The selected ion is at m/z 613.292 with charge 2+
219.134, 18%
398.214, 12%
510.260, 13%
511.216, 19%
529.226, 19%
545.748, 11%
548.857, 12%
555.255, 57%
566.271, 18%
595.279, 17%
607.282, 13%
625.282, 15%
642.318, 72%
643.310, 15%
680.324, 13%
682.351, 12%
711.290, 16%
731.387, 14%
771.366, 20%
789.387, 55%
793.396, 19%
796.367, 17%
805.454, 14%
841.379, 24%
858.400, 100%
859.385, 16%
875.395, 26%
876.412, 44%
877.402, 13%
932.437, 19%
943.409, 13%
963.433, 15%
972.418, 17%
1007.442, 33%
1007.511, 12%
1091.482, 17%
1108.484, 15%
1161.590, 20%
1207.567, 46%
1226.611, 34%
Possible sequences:
* SPETNLFSMTV (0.98)
Modified residues: none
Molecular formula: C53H84N12O19S
Share of listed intensity explained: 50%
Cleavages seen: 6 of 10
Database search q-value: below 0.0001
Neutral mass: 1224.569 Da
Peaks accounted for: 219.134 y2, 511.216 b5-H2O, 529.226 b5, 566.271 y5-H2O, 625.282 b6-NH3, 642.318 b6, 771.366 b7-H2O, 789.387 b7, 793.396 y7-H2O, 858.400 b8-H2O, 859.385 b8-NH3, 876.412 b8, 1007.442 b9, 1091.482 b10-NH3, 1108.484 b10

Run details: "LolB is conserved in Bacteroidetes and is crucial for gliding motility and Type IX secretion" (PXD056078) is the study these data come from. Source organism: Flavobacterium johnsoniae. Membranes pelleted by ultracentrifugation, inner membrane solubilized with N-lauroylsarcosine; FASP trypsin digestion; nanoElute2 60 min gradient, C18 25 cm column; timsTOF Pro PASEF; PEAKS label-free quantification. Peptides were generated by digestion with trypsin. Data acquired on timsTOF Pro.